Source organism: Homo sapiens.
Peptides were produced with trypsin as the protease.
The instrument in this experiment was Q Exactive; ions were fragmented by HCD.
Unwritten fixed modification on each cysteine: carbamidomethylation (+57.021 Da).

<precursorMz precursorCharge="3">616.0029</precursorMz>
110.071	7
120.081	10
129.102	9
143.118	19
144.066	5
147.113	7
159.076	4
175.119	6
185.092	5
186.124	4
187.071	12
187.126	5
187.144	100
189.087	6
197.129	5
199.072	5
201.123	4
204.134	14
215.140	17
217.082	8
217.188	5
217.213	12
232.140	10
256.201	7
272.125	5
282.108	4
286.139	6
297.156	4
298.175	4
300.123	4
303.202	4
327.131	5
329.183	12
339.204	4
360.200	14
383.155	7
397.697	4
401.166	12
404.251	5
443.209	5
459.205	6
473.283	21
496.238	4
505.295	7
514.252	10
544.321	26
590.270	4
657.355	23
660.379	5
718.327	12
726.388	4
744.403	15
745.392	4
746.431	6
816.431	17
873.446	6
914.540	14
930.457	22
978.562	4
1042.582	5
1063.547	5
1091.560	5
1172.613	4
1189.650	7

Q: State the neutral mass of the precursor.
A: It comes to 1844.987 Da, via (m/z − 1.00728) × 3.

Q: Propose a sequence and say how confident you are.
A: TLGFTHFQPAQLTTVGK - 0.99

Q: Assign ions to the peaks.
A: imm H (110.071); imm F (120.081); y1-H2O (129.102); y1 (147.113); y2-H2O (186.124); a2 (187.144); b2-H2O (197.129); y2 (204.134); b2 (215.140); int. QPA (297.156); y3 (303.202); y4 (404.251); y5 (505.295); y7 (746.431); y15++ (816.431); y9 (914.540); y10 (1042.582); y11-NH3 (1172.613); y11 (1189.650)

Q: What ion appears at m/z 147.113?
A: m/z: 147.113 | Ion: y1 | Description: the last residue (K), charge 1+